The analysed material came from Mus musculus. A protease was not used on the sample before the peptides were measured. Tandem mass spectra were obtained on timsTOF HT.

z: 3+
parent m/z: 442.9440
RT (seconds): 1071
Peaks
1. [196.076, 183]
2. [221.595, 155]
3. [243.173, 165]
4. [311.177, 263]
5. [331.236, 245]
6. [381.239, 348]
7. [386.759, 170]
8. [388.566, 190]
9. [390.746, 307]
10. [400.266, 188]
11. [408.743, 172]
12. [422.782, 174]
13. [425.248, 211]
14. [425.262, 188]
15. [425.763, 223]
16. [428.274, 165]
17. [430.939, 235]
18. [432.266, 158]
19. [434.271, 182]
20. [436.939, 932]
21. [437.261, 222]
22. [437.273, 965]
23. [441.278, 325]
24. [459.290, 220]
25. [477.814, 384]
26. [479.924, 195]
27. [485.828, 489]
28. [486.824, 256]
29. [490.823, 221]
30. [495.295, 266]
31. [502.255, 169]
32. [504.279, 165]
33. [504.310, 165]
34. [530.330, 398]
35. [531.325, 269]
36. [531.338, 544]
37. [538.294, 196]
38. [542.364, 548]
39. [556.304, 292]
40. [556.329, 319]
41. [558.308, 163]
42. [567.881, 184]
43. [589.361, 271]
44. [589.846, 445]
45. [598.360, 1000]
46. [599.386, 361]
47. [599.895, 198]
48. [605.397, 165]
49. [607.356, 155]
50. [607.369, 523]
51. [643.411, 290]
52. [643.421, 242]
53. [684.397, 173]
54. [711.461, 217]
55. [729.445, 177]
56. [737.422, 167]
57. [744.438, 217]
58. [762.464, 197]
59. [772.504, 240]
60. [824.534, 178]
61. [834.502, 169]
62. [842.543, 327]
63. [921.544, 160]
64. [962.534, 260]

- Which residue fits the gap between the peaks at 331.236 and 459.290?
  Taking the difference yields 128.054, in agreement with glutamine (Q), residue mass 128.059.

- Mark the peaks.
  331.24: y3
459.29: y4
530.33: y5
643.41: y6
842.54: y8
485.83: y9++
542.36: y10++
599.39: y11++
556.30: b5
684.40: b6
598.36: b11++
243.17: y2-NH3
441.28: y4-H2O
538.29: b5-H2O
425.76: b8-H2O++
589.36: b11-H2O++
589.85: b11-NH3++
436.94: precursor-H2O+++
437.26: precursor-NH3+++
437.27: precursor-H2O+++ isotope

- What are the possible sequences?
  ENLKAKLAQAKL
Certainty: high
Lower-ranked matches: n/a

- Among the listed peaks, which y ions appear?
  y3, y4, y5, y6, y8, y9, y10 and y11.

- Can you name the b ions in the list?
  b5, b6 and b11.

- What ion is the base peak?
  The peak at m/z 598.360 is the ion b11++, which here means the first 11 residues (ENLKAKLAQAK), charge 2+.